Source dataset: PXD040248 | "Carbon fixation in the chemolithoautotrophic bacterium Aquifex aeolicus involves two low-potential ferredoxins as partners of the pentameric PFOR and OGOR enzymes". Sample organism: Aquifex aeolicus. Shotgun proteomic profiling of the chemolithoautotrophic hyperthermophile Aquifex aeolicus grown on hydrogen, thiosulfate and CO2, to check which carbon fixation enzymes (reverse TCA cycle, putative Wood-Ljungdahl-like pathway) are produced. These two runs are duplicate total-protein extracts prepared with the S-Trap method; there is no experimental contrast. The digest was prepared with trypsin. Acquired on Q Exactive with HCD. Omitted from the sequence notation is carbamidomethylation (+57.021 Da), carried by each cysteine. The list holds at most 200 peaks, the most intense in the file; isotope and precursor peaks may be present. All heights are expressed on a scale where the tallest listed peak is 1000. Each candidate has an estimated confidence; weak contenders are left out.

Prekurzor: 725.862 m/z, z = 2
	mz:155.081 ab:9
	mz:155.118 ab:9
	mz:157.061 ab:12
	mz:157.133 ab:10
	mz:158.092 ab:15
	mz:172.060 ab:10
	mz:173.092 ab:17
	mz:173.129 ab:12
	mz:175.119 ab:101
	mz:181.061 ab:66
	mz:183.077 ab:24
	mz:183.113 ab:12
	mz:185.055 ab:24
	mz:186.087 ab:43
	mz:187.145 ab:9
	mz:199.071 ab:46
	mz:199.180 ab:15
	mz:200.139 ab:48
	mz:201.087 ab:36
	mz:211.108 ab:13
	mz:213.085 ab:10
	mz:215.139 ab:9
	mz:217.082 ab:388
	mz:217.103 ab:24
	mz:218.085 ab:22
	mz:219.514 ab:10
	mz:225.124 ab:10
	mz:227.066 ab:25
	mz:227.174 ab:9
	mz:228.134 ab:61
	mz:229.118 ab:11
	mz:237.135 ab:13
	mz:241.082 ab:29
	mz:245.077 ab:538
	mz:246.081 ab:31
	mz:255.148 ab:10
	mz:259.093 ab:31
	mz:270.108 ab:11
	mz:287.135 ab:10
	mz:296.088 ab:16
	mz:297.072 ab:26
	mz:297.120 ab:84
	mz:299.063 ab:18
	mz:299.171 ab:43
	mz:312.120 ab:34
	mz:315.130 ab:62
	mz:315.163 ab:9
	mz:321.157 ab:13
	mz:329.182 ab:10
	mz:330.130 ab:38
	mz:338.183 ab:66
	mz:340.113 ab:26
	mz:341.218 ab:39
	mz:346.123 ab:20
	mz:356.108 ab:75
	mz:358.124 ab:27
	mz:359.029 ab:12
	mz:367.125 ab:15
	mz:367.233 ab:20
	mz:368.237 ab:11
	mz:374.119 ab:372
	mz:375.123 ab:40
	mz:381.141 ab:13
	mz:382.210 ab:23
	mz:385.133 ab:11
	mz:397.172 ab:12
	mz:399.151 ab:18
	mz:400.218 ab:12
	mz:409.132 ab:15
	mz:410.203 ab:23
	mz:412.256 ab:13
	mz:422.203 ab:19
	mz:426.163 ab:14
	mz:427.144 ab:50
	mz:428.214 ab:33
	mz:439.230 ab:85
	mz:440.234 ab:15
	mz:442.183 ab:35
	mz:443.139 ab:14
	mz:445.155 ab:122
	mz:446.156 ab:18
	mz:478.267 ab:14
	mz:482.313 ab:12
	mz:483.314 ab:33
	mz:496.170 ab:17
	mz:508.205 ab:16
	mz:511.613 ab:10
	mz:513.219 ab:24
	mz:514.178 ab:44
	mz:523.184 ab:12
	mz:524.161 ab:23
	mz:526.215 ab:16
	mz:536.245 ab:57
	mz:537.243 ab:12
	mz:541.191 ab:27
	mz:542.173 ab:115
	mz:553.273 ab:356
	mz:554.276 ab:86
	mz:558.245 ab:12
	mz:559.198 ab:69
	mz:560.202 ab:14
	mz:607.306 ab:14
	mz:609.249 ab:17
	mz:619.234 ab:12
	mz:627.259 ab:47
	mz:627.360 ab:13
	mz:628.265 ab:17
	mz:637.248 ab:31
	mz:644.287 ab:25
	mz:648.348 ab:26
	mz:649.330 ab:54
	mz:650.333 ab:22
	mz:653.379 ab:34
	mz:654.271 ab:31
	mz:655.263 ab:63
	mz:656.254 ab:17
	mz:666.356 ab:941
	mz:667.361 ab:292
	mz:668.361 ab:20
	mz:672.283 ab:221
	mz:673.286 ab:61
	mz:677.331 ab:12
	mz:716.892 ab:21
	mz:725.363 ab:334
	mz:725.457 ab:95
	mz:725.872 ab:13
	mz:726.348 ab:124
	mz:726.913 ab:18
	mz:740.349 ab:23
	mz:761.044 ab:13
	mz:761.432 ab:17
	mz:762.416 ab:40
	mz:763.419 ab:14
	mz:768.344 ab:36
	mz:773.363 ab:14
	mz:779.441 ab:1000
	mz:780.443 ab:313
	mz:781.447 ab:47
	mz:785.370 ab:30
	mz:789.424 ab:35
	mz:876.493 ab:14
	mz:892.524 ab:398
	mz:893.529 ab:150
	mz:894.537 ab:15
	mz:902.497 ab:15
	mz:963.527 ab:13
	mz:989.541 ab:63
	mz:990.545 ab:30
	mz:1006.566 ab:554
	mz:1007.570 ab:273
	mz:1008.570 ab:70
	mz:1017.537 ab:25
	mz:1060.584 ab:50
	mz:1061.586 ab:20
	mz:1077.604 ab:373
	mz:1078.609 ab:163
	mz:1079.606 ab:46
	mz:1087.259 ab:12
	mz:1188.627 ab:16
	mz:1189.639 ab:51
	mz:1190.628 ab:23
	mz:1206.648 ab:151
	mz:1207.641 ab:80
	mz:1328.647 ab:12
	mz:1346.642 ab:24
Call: DEEANLIINTYR 0.99
Elemental formula: C62H99N17O23
Calculated mass: 1449.7100 Da
Explained intensity: 82%
Bond coverage: 10 of 11
Protein: DUF302 domain-containing protein (aq_1802, O67670)
Species: Aquifex aeolicus
Residues the ladder does not order: D1-E2
Explained peaks: 158.092 y1-NH3, 173.092 internal EA-CO, 175.119 y1, 183.077 internal EA-H2O, 186.087 internal AN, 199.180 internal LI-CO, 200.139 internal NL-CO, 201.087 internal EA, 217.082 a2, 218.085 a2 13C, 227.066 b2-H2O, 227.174 internal LI, 228.134 internal NL, 241.082 internal EE-H2O, 245.077 b2, 246.081 b2 13C, 259.093 internal EE, 297.120 internal EAN-H2O, 299.171 internal ANL, 312.120 internal EEA-H2O, 315.130 internal EAN, 321.157 y2-NH3, 329.182 internal INT, 330.130 internal EEA, 338.183 y2, 341.218 internal NLI, 346.123 a3, 356.108 b3-H2O, 374.119 b3, 375.123 b3 13C, 412.256 internal ANLI, 422.203 y3-NH3, 427.144 b4-H2O, 428.214 internal EANL, 439.230 y3, 440.234 y3 13C, 445.155 b4, 446.156 b4 13C, 536.245 y4-NH3, 537.243 y4-NH3 13C, 541.191 b5-H2O, 542.173 b5-NH3, 553.273 y4, 554.276 y4 13C, 559.198 b5, 560.202 b5 13C, 644.287 a6, 648.348 y5-H2O, 649.330 y5-NH3, 650.333 y5-NH3 13C, 654.271 b6-H2O, 655.263 b6-NH3, 666.356 y5, 667.361 y5 13C, 668.361 y5 13C2, 672.283 b6, 673.286 b6 13C, 761.432 y6-H2O, 762.416 y6-NH3, 763.419 y6-NH3 13C, 768.344 b7-NH3, 779.441 y6, 780.443 y6 13C, 781.447 y6 13C2, 785.370 b7, 892.524 y7, 893.529 y7 13C, 894.537 y7 13C2, 989.541 y8-NH3, 990.545 y8-NH3 13C, 1006.566 y8, 1007.570 y8 13C, 1008.570 y8 13C2, 1060.584 y9-NH3, 1061.586 y9-NH3 13C, 1077.604 y9, 1078.609 y9 13C, 1079.606 y9 13C2, 1188.627 y10-H2O, 1206.648 y10, 1207.641 y10 13C